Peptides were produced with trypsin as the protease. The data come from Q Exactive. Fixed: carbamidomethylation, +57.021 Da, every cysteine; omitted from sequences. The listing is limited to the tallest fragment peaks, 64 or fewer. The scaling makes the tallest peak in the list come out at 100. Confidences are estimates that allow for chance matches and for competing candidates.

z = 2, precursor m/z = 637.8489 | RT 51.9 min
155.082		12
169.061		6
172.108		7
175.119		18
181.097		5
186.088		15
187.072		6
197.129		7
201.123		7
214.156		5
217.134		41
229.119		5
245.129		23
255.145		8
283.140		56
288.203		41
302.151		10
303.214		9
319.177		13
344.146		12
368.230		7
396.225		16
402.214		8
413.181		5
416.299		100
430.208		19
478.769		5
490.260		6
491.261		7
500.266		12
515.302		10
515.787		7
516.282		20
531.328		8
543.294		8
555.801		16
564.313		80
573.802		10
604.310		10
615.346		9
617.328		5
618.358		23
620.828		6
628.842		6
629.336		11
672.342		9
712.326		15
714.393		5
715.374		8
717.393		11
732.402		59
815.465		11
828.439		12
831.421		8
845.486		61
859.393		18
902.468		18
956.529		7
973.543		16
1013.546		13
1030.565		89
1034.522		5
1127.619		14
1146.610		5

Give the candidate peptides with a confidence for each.
FPGQLNSDLRK
Probability: 0.99
Lower-ranked matches: -

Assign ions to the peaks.
155.08 -> internal PG, 186.09 -> internal GQ, 201.12 -> internal DL-CO, 217.13 -> a2, 229.12 -> internal DL, 245.13 -> b2, 283.14 -> internal PGQ, 302.15 -> b3, 303.21 -> y2, 396.23 -> internal PGQL, 402.21 -> a4, 413.18 -> b4-NH3, 416.30 -> y3, 430.21 -> b4, 515.30 -> a5, 515.79 -> y9^2, 531.33 -> y4, 543.29 -> b5, 555.80 -> y10-NH3^2, 564.31 -> y10^2, 618.36 -> y5, 628.84 -> parent-H2O^2, 629.34 -> parent-NH3^2, 714.39 -> y6-H2O, 715.37 -> y6-NH3, 732.40 -> y6, 845.49 -> y7, 859.39 -> b8, 973.54 -> y8, 1013.55 -> y9-NH3, 1030.57 -> y9, 1127.62 -> y10

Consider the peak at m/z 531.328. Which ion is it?
The m/z 531.328 peak is y4, meaning the last 4 residues (DLRK), charge 1+.

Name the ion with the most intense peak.
Ion: y3. m/z: 416.299. Corresponds to the last 3 residues (LRK), charge 1+.